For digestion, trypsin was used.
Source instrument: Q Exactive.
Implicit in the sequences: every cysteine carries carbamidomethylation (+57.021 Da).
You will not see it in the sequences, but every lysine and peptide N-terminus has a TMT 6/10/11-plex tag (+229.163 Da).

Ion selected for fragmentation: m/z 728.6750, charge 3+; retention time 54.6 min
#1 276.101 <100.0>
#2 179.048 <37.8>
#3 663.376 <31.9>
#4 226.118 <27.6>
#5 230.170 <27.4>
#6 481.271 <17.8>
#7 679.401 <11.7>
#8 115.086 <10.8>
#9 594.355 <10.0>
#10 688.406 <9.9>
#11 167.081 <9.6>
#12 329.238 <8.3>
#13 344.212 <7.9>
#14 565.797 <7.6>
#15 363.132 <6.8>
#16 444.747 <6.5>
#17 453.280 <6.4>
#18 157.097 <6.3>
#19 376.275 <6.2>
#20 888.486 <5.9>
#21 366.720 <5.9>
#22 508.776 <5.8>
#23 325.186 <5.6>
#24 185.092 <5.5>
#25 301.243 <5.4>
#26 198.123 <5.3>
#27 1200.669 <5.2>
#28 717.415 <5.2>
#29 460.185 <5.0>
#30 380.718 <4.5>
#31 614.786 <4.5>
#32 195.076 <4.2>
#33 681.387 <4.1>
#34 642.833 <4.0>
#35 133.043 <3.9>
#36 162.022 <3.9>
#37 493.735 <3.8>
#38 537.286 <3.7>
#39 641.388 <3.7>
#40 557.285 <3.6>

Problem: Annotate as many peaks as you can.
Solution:
- 179.048: y1
- 276.101: y2
- 363.132: y3
- 460.185: y4
- 344.212: b1
- 481.271: b2
- 594.355: b3
- 493.735: b6++
- 614.786: b9++
- 663.376: b4-H3PO4
- 380.718: b5-H3PO4++
- 888.486: b6-H3PO4
- 444.747: b6-H3PO4++
- 508.776: b7-H3PO4++
- 537.286: b8-H3PO4++
- 565.797: b9-H3PO4++
- 453.280: a2
- 157.097: internal-PS-CO
- 167.081: internal-PS-H2O
- 185.092: internal-PS
- 198.123: internal-PQ-CO
- 226.118: internal-PQ
- 325.186: internal-PQV
- 133.043: Imm-C(cam)
- 230.170: cleaved tag

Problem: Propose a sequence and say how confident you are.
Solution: NHLS(ph)PQQGGATPQVPSPC
Conf.: 99%

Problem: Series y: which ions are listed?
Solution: y1, y2, y3 and y4.

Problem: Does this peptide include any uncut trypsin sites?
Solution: None were missed.

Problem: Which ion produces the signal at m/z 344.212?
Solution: m/z 344.212 represents b1, namely the first residue (N), charge 1+.